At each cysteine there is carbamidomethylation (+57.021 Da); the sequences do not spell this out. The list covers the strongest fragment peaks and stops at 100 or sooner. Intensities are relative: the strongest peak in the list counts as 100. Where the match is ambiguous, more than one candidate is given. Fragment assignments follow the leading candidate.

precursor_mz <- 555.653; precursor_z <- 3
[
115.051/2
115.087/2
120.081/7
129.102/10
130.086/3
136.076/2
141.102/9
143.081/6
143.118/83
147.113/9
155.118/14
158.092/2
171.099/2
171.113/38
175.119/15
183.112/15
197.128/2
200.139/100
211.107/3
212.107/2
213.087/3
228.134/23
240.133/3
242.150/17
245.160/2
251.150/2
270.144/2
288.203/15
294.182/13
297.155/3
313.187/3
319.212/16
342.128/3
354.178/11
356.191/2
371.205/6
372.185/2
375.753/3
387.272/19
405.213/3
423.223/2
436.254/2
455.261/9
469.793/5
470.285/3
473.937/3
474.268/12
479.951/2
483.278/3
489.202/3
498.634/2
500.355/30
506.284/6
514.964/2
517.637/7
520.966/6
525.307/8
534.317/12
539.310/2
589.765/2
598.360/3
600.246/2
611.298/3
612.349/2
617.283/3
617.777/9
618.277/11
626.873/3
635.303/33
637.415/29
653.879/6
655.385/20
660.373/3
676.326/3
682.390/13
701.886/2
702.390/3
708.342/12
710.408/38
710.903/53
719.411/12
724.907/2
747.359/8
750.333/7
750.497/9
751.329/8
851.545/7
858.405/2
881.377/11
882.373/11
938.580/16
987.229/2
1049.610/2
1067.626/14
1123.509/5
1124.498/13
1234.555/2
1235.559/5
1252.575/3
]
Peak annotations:
  200.139 a2+
  710.903 y11-NH3++
  710.408 y11-H2O++
  500.355 y4+
  637.415 y5+
  228.134 b2+
  655.385 y10++
  387.272 y3+
  242.150 int IQ
  938.580 y8+
  319.212 y5++
  175.119 y1+
  288.203 y2+
  1067.626 y9+
  534.317 y9++
  719.411 y11++
  750.497 y6+
  525.307 y9-H2O++
  851.545 y7+
  517.637 y12+++
  371.205 int QK[GG]
  469.793 y8++
  375.753 y6++
  211.107 b2-NH3+
  251.150 int LH
  1049.610 y9-H2O+
  356.191 b3+
  158.092 y1-NH3+
Assignment: NIQK[GG]ESTLHLVLR
Match confidence: confident
PTMs: a diglycine remnant of ubiquitin on K4 | Share of listed intensity explained: 49% | Cleavages seen: 12 of 12 | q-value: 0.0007 | Neutral mass: 1663.937 Da

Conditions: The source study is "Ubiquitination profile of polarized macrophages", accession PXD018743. Species: Mus musculus. Recorded for this sample: material: macrophages; treatment: interleukin-4; extract: K-ε-GG ubiquitin remnant peptide enrichment. The proteins were cleaved with trypsin. Fragmentation: HCD; instrument: Q Exactive.